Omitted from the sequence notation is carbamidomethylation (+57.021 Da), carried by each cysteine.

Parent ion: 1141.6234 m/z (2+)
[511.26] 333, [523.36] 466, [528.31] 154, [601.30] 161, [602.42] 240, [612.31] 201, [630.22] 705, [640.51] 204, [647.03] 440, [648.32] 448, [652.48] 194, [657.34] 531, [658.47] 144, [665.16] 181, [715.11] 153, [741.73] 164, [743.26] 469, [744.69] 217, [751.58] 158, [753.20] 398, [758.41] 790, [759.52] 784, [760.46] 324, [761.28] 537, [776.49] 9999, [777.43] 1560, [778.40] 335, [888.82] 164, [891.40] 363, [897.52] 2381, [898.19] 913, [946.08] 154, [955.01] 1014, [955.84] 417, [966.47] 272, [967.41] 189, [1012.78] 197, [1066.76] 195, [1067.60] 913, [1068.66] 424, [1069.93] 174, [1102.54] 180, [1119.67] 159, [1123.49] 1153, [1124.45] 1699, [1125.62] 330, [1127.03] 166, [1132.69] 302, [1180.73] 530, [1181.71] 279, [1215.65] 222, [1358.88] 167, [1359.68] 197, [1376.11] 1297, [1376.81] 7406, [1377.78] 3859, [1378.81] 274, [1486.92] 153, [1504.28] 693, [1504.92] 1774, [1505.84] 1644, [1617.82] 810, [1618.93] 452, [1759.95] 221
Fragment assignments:
y5 523.36
y12++ 640.51
y6 652.48
y17++ 897.52
y18++ 955.01
y9 966.47
y9 iso1 967.41
y10 1067.60
y10 iso1 1068.66
precursor-H2O++ 1132.69
y11 1180.73
y11 iso1 1181.71
b12 1215.65
y13 1376.81
y13 iso1 1377.78
b17 1759.95
Best match: SGNDDGLIK[Label:13C(6)]PVITNTVEASALR[Label:13C(6)] (99%)
Chemical formula: C84[13C]12H164N28O35; Mass error: +0.3 ppm; Intensity explained: 36%; Bonds covered: 9 of 21; Species: Saccharomyces cerevisiae; Observed mass: 2281.232 Da

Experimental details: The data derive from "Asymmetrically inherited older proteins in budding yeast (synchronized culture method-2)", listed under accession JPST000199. Taxon: Saccharomyces cerevisiae. Sample details: run type: fraction series; material: daughter cells; time: one synchronized cell cycle from virgin G1 cells; fraction: 4. Peptides were generated by digestion with trypsin. Tandem mass spectra were obtained on LTQ Orbitrap. Low-resolution MS/MS; allow 0.5 m/z on fragment masses.